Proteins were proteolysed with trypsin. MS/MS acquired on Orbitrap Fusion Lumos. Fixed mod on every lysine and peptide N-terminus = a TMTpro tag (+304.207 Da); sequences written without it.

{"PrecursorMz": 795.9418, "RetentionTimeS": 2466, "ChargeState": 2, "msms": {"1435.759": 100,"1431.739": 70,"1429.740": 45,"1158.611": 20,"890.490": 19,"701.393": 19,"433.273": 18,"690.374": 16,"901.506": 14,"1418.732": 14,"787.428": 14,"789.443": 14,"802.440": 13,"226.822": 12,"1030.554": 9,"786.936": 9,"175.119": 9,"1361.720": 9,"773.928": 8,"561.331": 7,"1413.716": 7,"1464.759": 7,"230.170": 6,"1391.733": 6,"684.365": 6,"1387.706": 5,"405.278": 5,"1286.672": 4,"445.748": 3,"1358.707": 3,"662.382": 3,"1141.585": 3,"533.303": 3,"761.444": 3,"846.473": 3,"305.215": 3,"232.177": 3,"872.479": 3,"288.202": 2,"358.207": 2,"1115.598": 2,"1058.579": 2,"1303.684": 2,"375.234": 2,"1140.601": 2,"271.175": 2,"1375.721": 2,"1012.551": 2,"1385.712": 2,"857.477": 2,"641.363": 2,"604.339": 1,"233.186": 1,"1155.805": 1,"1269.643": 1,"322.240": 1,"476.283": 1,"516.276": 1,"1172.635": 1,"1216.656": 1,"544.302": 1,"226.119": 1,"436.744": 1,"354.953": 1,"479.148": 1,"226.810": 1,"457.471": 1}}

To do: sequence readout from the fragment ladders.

At charge 2+, a precursor m/z of 795.9418 gives a neutral mass of 1589.869 Da.

Take water plus a proton (19.018) as the start and read the y series from the C-terminus:
y1 175.119: +156.101 = R
y2 288.202: +113.083 = L/I
y3 375.234: +87.032 = S
y4 476.283: +101.049 = T
y5 533.303: +57.020 = G
y6 604.339: +71.036 = A
y7 701.393: +97.054 = P
y8 802.440: +101.047 = T
y9 901.506: +99.066 = V
y10 1030.554: +129.048 = E
y11 1158.611: +128.057 = Q
Going from the last y ion to the whole peptide (MH+): 432.27 = Q with the terminal +304.21

b ions: N-terminus first, starting mass one proton (1.007):
b1 433.273: +432.266 = Q with the terminal +304.21
b2 561.331: +128.058 = Q
b3 690.374: +129.043 = E
b4 789.443: +99.069 = V
b5 890.490: +101.047 = T
b7 1058.579: +168.089 = a gap that could be A + P
b8 1115.598: +57.019 = G
b9 1216.656: +101.058 = T
b10 1303.684: +87.028 = S
(MH+ - H2O) less the final b ion: 269.18 = a gap that could be L/I + R

QQEVTPAGTSIR is the matched peptide, and its calculated mass is 1589.870 Da. Note that the steps do not separate L from I.

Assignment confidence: 99%
Explained peaks: y1 (175.119); int. PAG (226.119); y2-NH3 (271.175); y2 (288.202); cleaved tag (305.215); y3-NH3 (358.207); y3 (375.234); a1 (405.278); b1 (433.273); y4 (476.283); y5-NH3 (516.276); y5 (533.303); b2-NH3 (544.302); b2 (561.331); y6 (604.339); a3 (662.382); y7-NH3 (684.365); b3 (690.374); y7 (701.393); a4 (761.444); p-H2O(2+) (786.936); p-NH3(2+) (787.428); b4 (789.443); y8 (802.440); b5-H2O (872.479); b5 (890.490); y9 (901.506); y10-H2O (1012.551); y10 (1030.554); b7 (1058.579); b8 (1115.598); y11-H2O (1140.601); y11-NH3 (1141.585); y11 (1158.611); b9 (1216.656); b10 (1303.684)